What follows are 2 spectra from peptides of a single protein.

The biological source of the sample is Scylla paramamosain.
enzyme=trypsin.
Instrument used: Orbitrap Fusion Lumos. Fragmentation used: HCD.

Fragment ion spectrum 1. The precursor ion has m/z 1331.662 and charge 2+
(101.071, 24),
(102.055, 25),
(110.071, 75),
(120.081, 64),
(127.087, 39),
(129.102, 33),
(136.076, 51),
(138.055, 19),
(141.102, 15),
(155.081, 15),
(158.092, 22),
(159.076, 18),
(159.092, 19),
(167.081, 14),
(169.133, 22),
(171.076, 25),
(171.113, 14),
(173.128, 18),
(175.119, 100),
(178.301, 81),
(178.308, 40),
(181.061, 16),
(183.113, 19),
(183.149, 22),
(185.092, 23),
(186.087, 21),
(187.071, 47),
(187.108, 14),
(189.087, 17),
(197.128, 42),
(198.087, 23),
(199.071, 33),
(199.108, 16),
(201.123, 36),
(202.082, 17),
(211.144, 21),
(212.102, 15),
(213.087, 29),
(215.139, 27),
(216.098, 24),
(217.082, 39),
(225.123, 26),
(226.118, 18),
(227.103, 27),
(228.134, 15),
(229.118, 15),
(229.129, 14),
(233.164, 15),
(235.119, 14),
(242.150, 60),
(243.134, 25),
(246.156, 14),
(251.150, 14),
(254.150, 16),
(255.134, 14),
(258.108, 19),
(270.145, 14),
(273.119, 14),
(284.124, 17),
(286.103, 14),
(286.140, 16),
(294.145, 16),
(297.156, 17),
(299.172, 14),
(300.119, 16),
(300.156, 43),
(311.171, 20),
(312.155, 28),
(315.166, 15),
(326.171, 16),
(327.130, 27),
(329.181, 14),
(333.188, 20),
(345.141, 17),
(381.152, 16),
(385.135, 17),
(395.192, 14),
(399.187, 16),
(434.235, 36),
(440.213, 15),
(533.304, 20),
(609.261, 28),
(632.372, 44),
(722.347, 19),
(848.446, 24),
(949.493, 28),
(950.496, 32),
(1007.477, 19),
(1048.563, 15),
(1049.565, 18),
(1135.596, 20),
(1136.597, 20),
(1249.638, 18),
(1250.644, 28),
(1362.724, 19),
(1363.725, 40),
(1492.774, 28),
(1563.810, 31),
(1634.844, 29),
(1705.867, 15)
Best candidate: GELQSELSNAAAELNSVTSEVVTSAR
How sure: 0.99
Ions assigned:
101.07,Imm-Q
102.06,Imm-E
158.09,y1-NH3
159.08,a2
175.12,y1
187.07,b2
229.13,y2-NH3
246.16,y2
273.12,int SNA
297.16,int LSN-H2O
300.16,b3
311.17,int LQS-H2O
315.17,int LSN
327.13,int QSE-H2O
329.18,int LQS
333.19,y3
345.14,int QSE
434.24,y4
533.30,y5
632.37,y6
848.45,y8
949.49,y9
950.50,y9 isotope
1048.56,y10
1049.57,y10 isotope
1135.60,y11
1136.60,y11 isotope
1249.64,y12
1250.64,y12 isotope
1362.72,y13

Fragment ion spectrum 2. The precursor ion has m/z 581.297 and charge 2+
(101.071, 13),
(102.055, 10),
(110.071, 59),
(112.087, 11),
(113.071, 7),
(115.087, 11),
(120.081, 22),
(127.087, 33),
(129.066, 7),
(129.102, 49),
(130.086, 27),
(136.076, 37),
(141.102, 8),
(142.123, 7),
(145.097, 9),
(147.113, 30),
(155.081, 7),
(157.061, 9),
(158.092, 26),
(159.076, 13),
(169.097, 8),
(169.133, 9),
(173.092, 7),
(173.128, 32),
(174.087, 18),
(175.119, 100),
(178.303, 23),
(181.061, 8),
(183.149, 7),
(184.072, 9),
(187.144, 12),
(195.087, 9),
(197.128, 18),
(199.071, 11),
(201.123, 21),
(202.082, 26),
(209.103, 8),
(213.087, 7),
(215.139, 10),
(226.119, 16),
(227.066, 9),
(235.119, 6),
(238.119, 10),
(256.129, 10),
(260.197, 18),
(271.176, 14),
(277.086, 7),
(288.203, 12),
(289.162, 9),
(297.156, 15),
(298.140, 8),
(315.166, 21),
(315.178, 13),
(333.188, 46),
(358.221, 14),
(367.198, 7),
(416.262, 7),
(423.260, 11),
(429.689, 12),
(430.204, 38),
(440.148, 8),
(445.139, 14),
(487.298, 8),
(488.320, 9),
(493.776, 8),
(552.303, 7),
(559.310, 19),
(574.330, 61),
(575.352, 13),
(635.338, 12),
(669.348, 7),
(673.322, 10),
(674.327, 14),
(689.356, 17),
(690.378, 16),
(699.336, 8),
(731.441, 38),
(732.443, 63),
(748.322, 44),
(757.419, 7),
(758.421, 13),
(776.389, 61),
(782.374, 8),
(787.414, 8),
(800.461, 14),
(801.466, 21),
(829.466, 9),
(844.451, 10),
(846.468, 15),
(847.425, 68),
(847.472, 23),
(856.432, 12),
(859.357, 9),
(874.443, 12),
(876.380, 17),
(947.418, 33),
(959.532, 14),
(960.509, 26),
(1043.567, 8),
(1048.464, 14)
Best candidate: NSLASDSAGAIR
How sure: 0.99
Ions assigned:
112.09,Imm-R-NH3
158.09,y1-NH3
174.09,a2
175.12,y1
184.07,b2-H2O
202.08,b2
271.18,y2-NH3
288.20,y2
297.16,b3-H2O
298.14,b3-NH3
315.17,b3
416.26,y4
487.30,y5
574.33,y6
689.36,y7
776.39,y8
847.43,y9
960.51,y10

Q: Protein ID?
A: Talin-2 (O3P69_000954, A0AAW0UWY4).